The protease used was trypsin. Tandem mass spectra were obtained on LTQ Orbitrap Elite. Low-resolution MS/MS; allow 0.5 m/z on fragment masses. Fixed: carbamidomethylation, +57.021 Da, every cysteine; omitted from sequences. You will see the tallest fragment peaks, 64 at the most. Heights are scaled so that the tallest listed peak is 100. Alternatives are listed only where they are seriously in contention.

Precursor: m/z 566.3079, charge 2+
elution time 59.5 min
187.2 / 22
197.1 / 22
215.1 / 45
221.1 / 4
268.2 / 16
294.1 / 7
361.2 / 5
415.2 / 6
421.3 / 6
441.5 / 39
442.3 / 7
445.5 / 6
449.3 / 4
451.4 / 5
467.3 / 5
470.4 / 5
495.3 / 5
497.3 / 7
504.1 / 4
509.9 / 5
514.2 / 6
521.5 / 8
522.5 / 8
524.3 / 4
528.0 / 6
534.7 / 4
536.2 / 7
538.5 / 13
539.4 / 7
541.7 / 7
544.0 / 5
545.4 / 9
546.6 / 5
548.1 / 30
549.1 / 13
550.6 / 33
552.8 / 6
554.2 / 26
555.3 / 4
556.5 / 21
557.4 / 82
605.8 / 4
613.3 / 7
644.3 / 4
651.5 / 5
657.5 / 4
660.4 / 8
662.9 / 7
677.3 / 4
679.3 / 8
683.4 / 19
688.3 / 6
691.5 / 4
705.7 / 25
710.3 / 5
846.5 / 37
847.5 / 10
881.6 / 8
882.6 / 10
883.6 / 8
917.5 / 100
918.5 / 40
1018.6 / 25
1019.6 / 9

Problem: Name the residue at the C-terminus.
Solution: K (lysine).

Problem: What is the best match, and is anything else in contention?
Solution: ITAYELFFK (0.99)

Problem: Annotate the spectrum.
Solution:
917.5,y(7)+
557.4,precursor-H2O++
215.1,b(2)+
918.5,y(7)+ iso1
441.5,y(3)+
846.5,y(6)+
554.2,y(4)+
1018.6,y(8)+
187.2,a(2)+
197.1,b(2)-H2O+
683.4,y(5)+
268.2,b(3)-H2O+
847.5,y(6)+ iso1
1019.6,y(8)+ iso1
294.1,y(2)+
442.3,y(3)+ iso1
421.3,a(4)+
509.9,y(8)++
449.3,b(4)+
555.3,y(4)+ iso1
691.5,b(6)+

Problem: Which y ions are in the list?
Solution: y2, y3, y4, y5, y6, y7 and y8.

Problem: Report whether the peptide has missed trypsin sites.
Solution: No missed cleavages.